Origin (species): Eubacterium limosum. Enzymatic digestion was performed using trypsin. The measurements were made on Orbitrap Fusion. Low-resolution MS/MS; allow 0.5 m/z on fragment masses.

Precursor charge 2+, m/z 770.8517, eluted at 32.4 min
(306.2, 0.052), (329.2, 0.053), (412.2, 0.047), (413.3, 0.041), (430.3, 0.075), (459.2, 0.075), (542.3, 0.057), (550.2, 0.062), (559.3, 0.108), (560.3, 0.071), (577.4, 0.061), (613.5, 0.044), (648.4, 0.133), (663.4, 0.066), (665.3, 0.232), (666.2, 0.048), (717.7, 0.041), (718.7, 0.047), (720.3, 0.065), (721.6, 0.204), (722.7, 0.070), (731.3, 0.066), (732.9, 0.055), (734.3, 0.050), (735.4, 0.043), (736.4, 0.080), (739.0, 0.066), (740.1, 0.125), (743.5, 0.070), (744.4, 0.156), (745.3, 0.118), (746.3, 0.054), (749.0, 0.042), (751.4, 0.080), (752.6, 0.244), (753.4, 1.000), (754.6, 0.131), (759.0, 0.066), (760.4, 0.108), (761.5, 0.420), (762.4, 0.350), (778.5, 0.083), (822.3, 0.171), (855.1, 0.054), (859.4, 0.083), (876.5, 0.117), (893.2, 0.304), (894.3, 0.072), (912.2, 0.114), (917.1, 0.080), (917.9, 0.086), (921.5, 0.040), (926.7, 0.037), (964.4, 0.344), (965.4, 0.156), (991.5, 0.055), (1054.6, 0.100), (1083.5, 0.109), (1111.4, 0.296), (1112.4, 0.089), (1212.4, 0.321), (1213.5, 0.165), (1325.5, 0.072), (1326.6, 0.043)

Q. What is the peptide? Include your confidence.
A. TNITFADIDDEMR 99%

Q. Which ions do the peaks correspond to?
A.
306.2	y2
329.2	b3
412.2	b4-H2O
430.3	b4
550.2	y4
559.3	b5-H2O
577.4	b5
648.4	b6
663.4	y11++
665.3	y5
666.2	y5 isotope
720.3	y12++
760.4	y6-H2O
761.5	prec-H2O++
778.5	y6
859.4	b8-NH3
876.5	b8
893.2	y7
894.3	y7 isotope
964.4	y8
965.4	y8 isotope
991.5	b9
1111.4	y9
1112.4	y9 isotope
1212.4	y10
1213.5	y10 isotope
1325.5	y11
1326.6	y11 isotope

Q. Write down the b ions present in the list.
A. b3, b4, b5, b6, b8 and b9.

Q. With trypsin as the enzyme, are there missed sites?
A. The peptide contains none.